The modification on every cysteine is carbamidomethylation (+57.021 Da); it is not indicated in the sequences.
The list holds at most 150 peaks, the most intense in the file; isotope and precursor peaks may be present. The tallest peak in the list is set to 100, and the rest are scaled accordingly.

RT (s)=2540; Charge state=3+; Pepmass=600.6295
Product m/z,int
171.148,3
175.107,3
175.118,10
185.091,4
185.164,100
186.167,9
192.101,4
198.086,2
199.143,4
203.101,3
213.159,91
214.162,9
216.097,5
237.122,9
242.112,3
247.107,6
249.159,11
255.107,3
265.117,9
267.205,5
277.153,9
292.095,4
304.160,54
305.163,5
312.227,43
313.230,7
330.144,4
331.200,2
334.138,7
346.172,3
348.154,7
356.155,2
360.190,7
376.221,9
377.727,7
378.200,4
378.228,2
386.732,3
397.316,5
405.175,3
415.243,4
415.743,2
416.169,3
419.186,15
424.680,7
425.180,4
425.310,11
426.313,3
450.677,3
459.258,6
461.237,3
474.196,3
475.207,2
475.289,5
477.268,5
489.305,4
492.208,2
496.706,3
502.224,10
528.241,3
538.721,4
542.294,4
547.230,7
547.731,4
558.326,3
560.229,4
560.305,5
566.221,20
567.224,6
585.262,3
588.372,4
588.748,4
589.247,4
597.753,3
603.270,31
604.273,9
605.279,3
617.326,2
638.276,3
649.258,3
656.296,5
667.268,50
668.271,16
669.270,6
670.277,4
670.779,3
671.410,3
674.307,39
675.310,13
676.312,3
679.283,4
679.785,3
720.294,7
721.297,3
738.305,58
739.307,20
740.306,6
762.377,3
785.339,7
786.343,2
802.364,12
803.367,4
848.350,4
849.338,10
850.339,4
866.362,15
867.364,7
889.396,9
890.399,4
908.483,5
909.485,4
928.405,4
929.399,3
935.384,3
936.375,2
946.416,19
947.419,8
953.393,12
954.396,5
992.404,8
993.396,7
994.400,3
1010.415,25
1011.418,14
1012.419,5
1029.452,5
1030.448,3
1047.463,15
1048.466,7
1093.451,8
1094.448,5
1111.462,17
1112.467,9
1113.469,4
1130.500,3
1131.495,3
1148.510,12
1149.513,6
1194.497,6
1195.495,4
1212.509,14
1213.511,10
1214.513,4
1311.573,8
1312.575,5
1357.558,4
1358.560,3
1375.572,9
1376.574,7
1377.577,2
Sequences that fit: {"IVVIYTTGSQATM(ox)DER": 0.99}
Calculated monoisotopic mass: 1798.8771 Da | Error: -5.8 ppm | Backbone bonds with an ion: 14 of 15 | Neutral mass: 1798.867 Da | Order taken from the database: I1-V2
What each peak is: 171.148: int VV-CO, 175.107: int TT-CO, 175.118: y1, 185.091: int TT-H2O, 185.164: a2, 186.167: a2 M+1, 198.086: int SQ-H2O, 199.143: int VV, 203.101: int TT, 213.159: b2, 214.162: b2 M+1, 216.097: int SQ, 237.122: int YT-CO, 247.107: int YT-H2O, 249.159: int IY-CO, 265.117: int YT, 277.153: int IY, 304.160: y2, 305.163: y2 M+1, 312.227: b3, 313.230: b3 M+1, 334.138: y5²⁺, 360.190: int IYT-H2O, 376.221: int VIY, 378.200: int IYT, 397.316: a4, 419.186: y3, 424.680: y7-H2O²⁺, 425.180: y7-H2O²⁺ M+1, 425.310: b4, 426.313: b4 M+1, 475.289: int VVIY, 477.268: int VIYT, 496.706: y9-H2O²⁺, 502.224: y4-CH4SO, 547.230: y10-H2O²⁺, 547.731: y10-H2O²⁺ M+1, 566.221: y4, 567.224: y4 M+1, 588.372: b5, 597.753: y11-H2O²⁺, 603.270: y5-CH4SO, 604.273: y5-CH4SO M+1, 605.279: y5-CH4SO M+2, 649.258: y5-H2O, 667.268: y5, 668.271: y5 M+1, 669.270: y5 M+2, 670.277: y5 M+3, 671.410: b6-H2O, 674.307: y6-CH4SO, 675.310: y6-CH4SO M+1, 676.312: y6-CH4SO M+2, 679.283: y12-H2O²⁺, 679.785: y12-H2O²⁺ M+1, 720.294: y6-H2O, 721.297: y6-H2O M+1, 738.305: y6, 739.307: y6 M+1, 740.306: y6 M+2, 802.364: y7-CH4SO, 803.367: y7-CH4SO M+1, 848.350: y7-H2O, 849.338: y7-NH3, 850.339: y7-NH3 M+1, 866.362: y7, 867.364: y7 M+1, 889.396: y8-CH4SO, 890.399: y8-CH4SO M+1, 935.384: y8-H2O, 936.375: y8-NH3, 946.416: y9-CH4SO, 947.419: y9-CH4SO M+1, 953.393: y8, 954.396: y8 M+1, 992.404: y9-H2O, 1010.415: y9, 1011.418: y9 M+1, 1012.419: y9 M+2, 1047.463: y10-CH4SO, 1048.466: y10-CH4SO M+1, 1093.451: y10-H2O, 1094.448: y10-H2O M+1, 1111.462: y10, 1112.467: y10 M+1, 1113.469: y10 M+2, 1148.510: y11-CH4SO, 1149.513: y11-CH4SO M+1, 1194.497: y11-H2O, 1195.495: y11-H2O M+1, 1212.509: y11, 1213.511: y11 M+1, 1214.513: y11 M+2, 1311.573: y12-CH4SO, 1312.575: y12-CH4SO M+1, 1357.558: y12-H2O, 1358.560: y12-H2O M+1, 1375.572: y12, 1376.574: y12 M+1, 1377.577: y12 M+2

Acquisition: The sample was digested using trypsin. Run on Orbitrap Fusion Lumos, fragmented with HCD.